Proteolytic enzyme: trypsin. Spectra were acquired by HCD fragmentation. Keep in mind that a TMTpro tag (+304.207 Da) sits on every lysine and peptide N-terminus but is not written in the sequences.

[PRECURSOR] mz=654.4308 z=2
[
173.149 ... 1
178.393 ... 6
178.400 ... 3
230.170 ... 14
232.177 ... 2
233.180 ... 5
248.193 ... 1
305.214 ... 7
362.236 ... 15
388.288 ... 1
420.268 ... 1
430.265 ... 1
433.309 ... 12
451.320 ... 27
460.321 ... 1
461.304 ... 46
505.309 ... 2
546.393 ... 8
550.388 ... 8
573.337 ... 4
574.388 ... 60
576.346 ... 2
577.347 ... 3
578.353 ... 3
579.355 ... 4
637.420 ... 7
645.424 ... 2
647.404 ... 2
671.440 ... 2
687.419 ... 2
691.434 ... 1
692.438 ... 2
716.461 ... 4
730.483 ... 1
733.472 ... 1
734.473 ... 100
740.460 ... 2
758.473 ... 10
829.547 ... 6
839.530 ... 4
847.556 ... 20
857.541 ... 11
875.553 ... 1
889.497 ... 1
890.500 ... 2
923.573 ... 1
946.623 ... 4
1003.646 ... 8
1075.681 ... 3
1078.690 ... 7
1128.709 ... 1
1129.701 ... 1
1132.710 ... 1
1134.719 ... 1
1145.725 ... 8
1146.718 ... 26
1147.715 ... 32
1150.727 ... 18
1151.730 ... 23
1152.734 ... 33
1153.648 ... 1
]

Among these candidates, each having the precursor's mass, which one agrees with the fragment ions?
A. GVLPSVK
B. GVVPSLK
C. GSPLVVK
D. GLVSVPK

Select A (GVLPSVK).

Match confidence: 99%
What each peak is:
cleaved tag	305.214
b1	362.236
a2	433.309
y1	451.320
b2	461.304
a3	546.393
y2	550.388
b3	574.388
y3	637.420
p-H2O 2+	645.424
b4	671.440
y4-H2O	716.461
a5	730.483
y4	734.473
b5-H2O	740.460
b5	758.473
y5-H2O	829.547
b6-H2O	839.530
y5	847.556
b6	857.541
y6	946.623